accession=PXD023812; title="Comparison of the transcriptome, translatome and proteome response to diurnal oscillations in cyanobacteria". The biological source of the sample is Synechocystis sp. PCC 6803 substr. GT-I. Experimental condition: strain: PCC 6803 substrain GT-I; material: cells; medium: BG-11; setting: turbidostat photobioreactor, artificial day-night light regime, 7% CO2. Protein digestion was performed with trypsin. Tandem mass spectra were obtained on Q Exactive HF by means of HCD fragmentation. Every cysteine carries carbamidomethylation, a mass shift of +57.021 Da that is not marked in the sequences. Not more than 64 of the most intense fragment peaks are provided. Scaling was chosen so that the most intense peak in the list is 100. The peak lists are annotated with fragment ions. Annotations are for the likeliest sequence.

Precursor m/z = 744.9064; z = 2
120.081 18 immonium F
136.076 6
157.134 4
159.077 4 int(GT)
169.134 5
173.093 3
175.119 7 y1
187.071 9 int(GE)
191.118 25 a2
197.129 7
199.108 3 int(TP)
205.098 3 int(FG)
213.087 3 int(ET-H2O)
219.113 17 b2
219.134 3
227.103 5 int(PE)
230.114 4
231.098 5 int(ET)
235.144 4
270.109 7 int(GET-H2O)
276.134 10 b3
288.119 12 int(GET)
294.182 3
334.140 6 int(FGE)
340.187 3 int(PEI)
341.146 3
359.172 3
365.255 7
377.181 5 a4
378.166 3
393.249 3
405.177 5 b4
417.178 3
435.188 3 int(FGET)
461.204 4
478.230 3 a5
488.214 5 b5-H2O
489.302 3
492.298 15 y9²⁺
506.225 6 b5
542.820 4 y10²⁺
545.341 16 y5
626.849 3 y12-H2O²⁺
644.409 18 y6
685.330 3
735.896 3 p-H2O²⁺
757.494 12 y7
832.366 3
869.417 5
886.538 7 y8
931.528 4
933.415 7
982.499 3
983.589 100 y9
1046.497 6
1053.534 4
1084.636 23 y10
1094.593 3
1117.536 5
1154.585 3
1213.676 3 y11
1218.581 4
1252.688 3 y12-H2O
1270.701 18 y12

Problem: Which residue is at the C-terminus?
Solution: Arginine [R].

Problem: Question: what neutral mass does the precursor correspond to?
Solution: Neutral mass = 2 × (m/z − 1.00728) = 1487.798 Da.

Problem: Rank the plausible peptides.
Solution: {"AFGETPEIVGTLVR": "99%"}